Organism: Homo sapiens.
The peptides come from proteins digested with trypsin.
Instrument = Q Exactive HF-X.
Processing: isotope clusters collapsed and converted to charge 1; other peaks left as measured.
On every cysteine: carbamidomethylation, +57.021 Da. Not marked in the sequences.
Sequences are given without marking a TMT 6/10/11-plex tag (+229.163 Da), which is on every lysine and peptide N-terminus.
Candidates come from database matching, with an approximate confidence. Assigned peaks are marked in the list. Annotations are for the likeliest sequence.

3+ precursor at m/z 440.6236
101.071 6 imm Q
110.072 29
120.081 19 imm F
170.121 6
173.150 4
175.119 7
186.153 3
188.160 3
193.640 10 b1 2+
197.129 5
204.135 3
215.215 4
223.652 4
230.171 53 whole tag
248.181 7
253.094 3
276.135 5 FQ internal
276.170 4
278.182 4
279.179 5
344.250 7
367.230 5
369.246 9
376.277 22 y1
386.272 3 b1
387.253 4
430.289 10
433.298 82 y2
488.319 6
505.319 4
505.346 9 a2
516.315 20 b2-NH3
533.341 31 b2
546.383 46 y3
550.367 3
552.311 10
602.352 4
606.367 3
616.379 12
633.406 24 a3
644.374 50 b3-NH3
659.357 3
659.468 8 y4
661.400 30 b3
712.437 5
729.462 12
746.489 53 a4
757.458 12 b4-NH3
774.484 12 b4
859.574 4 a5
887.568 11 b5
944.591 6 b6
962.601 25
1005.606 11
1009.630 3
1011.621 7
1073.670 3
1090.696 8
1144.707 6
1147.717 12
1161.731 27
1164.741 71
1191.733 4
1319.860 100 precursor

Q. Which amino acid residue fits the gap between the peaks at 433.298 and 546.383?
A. The gap equals 113.085 and corresponds to leucine or isoleucine (L/I), which has a residue mass of 113.084.

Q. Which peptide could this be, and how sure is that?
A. RFQILGK
Assignment confidence: 99%